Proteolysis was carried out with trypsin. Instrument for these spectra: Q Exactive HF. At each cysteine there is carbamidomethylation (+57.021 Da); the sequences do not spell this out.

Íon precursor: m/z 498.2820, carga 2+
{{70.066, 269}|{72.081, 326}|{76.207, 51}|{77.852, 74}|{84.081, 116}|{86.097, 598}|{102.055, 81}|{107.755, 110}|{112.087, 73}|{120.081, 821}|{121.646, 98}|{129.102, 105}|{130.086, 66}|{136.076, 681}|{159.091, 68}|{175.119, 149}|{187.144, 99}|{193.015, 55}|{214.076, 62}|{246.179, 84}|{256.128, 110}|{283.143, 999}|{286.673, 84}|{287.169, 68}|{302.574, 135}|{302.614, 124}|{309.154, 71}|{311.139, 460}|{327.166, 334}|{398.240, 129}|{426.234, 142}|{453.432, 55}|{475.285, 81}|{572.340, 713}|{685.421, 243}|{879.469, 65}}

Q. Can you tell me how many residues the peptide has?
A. Its length is 9 residues.

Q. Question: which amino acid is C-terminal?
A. Lysine (K).

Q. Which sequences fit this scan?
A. FYIPGTAVK
Match confidence: 0.98

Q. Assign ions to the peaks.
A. P immonium = 70.066, V immonium = 72.081, K-17 immonium = 84.081, L/I immonium = 86.097, F immonium = 120.081, y1-18 = 129.102, y1-17 = 130.086, Y immonium = 136.076, y2 = 246.179, PGT internal = 256.128, a2 = 283.143, y6^2 = 286.673, b2 = 311.139, PGTA internal = 327.166, PGTAV internal = 426.234, y5 = 475.285, y6 = 572.340, y7 = 685.421

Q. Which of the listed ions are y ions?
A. y2, y5, y6 and y7.

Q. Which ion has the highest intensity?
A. m/z 283.143, ion a2, the first 2 residues (FY), charge 1+, minus CO.

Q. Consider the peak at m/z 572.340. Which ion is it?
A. m/z 572.340 corresponds to y6, i.e. the last 6 residues (PGTAVK), charge 1+.

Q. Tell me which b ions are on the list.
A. b2.